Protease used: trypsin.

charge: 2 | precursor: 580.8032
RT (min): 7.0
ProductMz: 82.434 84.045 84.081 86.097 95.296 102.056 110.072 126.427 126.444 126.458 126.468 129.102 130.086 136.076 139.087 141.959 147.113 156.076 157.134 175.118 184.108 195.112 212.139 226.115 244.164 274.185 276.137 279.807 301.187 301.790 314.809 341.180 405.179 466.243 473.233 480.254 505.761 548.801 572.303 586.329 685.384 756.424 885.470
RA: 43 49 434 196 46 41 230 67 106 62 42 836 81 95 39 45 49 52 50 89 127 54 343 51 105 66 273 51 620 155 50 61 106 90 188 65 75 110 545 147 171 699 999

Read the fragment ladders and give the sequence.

From precursor m/z 580.8032 and charge 2+, the neutral mass comes to 1159.592 Da.

y ladder as read from the C-terminus, with water plus a proton (19.018) as the base:
y1 147.113: +128.095 = K
y2 244.164: +97.051 = P
y3 301.187: +57.023 = G
y5 473.233: +172.046 = possibly D + G (order not shown)
y6 572.303: +99.070 = V
y7 685.384: +113.081 = L/I
y8 756.424: +71.040 = A
y9 885.470: +129.046 = E
Delta mass, final y ion to intact peptide (MH+): 275.13 = possibly F + Q, or K + M(+15.99) (order not shown)

b series, N-terminal residue first, counted from a proton (1.007):
b2 276.137: +275.130 = possibly F + Q, or K + M(+15.99) (order not shown)
b3 405.179: +129.042 = E

Together the steps give [275.130]EALV[172.046]GPK, with each open stretch written as its mass. Leu and Ile weigh the same, so both are written L.

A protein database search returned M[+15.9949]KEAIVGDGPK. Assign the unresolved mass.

- M[+15.9949]K: calculated 275.130, observed 275.130
- GD: calculated 172.048, observed 172.046
Total: 1159.591 Da calculated, 1159.592 Da from the precursor.

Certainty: 0.99
Peak identities: 84.045 (Imm-E-H2O); 84.081 (Imm-K-NH3); 86.097 (Imm-L/I); 102.056 (Imm-E); 129.102 (y1-H2O); 130.086 (y1-NH3); 147.113 (y1); 212.139 (b2-CH4SO); 244.164 (y2); 276.137 (b2); 301.187 (y3); 341.180 (b3-CH4SO); 405.179 (b3); 473.233 (y5); 548.801 (precursor-CH4SO++); 572.303 (y6); 685.384 (y7); 756.424 (y8); 885.470 (y9)